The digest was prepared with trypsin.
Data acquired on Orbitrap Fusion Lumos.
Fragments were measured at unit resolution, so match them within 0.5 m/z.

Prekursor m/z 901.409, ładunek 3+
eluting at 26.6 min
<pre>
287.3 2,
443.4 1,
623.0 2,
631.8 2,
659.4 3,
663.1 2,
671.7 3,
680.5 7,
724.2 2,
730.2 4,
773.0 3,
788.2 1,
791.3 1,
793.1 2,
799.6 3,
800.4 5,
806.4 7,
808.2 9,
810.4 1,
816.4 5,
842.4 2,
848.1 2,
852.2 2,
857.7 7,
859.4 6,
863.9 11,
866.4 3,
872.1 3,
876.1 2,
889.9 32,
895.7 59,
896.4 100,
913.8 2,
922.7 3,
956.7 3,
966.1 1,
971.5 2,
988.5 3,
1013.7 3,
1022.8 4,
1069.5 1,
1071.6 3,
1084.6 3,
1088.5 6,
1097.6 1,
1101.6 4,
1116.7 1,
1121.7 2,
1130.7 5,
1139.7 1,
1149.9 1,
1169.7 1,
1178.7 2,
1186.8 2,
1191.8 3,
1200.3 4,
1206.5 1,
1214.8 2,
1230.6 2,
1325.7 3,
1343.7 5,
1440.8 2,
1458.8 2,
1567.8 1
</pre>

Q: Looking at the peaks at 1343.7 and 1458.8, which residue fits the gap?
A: A difference of 115.1 is observed; it matches aspartate (D), residue mass 115.0.

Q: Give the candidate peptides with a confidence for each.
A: QEEETREADRDIELEAESERPGN - 0.99

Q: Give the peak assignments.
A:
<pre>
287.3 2 n/a,
443.4 1 n/a,
623.0 2 b10²⁺,
631.8 2 n/a,
659.4 3 y6,
663.1 2 n/a,
671.7 3 n/a,
680.5 7 b11²⁺,
724.2 2 n/a,
730.2 4 n/a,
773.0 3 n/a,
788.2 1 n/a,
791.3 1 n/a,
793.1 2 n/a,
799.6 3 n/a,
800.4 5 n/a,
806.4 7 n/a,
808.2 9 y14²⁺,
810.4 1 n/a,
816.4 5 n/a,
842.4 2 n/a,
848.1 2 n/a,
852.2 2 n/a,
857.7 7 n/a,
859.4 6 y8,
863.9 11 n/a,
866.4 3 n/a,
872.1 3 n/a,
876.1 2 n/a,
889.9 32 n/a,
895.7 59 prec-H2O³⁺,
896.4 100 n/a,
913.8 2 n/a,
922.7 3 b15²⁺,
956.7 3 n/a,
966.1 1 n/a,
971.5 2 n/a,
988.5 3 y9,
1013.7 3 n/a,
1022.8 4 b17²⁺,
1069.5 1 n/a,
1071.6 3 n/a,
1084.6 3 y10-NH3,
1088.5 6 b9,
1097.6 1 n/a,
1101.6 4 y10,
1116.7 1 n/a,
1121.7 2 n/a,
1130.7 5 b19²⁺,
1139.7 1 n/a,
1149.9 1 n/a,
1169.7 1 n/a,
1178.7 2 n/a,
1186.8 2 n/a,
1191.8 3 n/a,
1200.3 4 n/a,
1206.5 1 n/a,
1214.8 2 n/a,
1230.6 2 y11,
1325.7 3 y12-H2O,
1343.7 5 y12,
1440.8 2 n/a,
1458.8 2 y13,
1567.8 1 n/a
</pre>

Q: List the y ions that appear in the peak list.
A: y6, y8, y9, y10, y11, y12, y13 and y14.

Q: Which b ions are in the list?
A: b9, b10, b11, b15, b17 and b19.

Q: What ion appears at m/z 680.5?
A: The m/z 680.5 peak is b11²⁺, meaning the first 11 residues (QEEETREADRD), charge 2+.

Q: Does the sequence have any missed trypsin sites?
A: The enzyme failed to cut after R6 and R10, giving a count of 2.